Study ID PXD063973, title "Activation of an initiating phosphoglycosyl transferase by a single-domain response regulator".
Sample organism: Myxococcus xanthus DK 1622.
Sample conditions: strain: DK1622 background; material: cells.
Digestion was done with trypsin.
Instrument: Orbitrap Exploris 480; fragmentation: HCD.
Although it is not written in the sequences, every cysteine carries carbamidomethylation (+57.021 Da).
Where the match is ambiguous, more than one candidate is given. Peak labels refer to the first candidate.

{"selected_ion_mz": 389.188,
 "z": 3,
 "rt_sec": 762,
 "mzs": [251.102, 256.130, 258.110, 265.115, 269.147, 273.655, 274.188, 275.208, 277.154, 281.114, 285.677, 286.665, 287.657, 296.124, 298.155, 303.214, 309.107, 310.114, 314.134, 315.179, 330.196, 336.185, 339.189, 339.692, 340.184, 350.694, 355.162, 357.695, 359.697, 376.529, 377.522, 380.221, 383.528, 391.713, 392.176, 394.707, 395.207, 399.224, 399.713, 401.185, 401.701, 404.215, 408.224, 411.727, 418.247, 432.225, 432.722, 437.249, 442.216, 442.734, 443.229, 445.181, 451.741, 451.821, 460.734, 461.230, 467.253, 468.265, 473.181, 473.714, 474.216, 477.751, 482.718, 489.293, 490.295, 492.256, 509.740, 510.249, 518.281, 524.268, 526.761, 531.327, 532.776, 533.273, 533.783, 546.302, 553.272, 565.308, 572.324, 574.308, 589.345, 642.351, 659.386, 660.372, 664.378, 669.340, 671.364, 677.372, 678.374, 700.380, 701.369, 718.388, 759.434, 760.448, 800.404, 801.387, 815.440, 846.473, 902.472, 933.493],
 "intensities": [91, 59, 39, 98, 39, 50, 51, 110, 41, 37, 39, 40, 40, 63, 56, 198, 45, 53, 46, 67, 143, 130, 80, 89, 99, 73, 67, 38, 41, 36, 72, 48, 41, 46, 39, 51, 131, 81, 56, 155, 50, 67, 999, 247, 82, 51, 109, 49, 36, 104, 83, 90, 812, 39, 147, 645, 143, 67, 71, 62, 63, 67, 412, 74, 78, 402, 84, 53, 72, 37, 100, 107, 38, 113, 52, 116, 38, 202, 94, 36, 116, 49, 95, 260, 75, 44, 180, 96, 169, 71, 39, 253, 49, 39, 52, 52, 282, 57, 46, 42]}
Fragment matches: y2 at 274.188, y3 at 437.249, y4 at 574.308, y4++ at 287.657, y5 at 671.364, y5++ at 336.185, y6 at 800.404, y7++ at 474.216, y8++ at 509.740
Candidate: FAM(ox)EPHYVR (very likely, 90%)
PTMs: oxidation on M3
Molecular formula: C53H76N14O14S
Intensity explained: 6%
Backbone bonds with an ion: 7 of 8
From protein: Peptidase family M22, nonpeptidase-like protein (MXAN_2559, Q1D995)
Protein positions: 222-230
Precursor neutral mass: 1164.542 Da
Specificity: one end was not made by the enzyme
Order taken from the database: V8-R9